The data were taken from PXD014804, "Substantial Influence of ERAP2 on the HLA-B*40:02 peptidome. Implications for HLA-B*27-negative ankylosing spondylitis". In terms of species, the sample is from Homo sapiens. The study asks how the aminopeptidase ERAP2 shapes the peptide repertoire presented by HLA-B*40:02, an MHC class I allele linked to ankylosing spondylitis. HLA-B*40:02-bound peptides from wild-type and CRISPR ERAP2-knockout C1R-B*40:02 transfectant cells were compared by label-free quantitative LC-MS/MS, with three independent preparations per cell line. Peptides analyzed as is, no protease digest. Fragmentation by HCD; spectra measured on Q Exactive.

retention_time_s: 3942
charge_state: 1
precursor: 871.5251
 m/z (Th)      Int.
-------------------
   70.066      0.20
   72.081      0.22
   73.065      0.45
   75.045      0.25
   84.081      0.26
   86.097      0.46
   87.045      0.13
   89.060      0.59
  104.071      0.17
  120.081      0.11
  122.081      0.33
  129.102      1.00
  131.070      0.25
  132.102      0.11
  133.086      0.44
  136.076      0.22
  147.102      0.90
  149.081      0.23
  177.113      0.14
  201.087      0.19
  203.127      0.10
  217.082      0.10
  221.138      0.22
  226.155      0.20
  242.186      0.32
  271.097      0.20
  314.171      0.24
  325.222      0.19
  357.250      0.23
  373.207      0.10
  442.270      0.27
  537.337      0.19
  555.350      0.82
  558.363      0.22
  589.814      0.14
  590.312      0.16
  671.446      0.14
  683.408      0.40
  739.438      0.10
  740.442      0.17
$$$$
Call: AEIKIQGL (confidence 99%)
PTMs: none; Theoretical neutral mass: 870.5175 Da; Explained intensity: 31%; Bonds covered: 6 of 7; Source protein: Intermembrane lipid transfer protein VPS13C (VPS13C, Q709C8); Protein's organism: Homo sapiens
Identified fragments:
m/z 132.102: y(1)
m/z 558.363: y(5)
m/z 671.446: y(6)
m/z 201.087: b(2)
m/z 314.171: b(3)
m/z 442.270: b(4)
m/z 555.350: b(5)
m/z 683.408: b(6)
m/z 740.442: b(7)
m/z 537.337: b(5)-H2O
m/z 84.081: Imm-K-NH3
m/z 86.097: Imm-L/I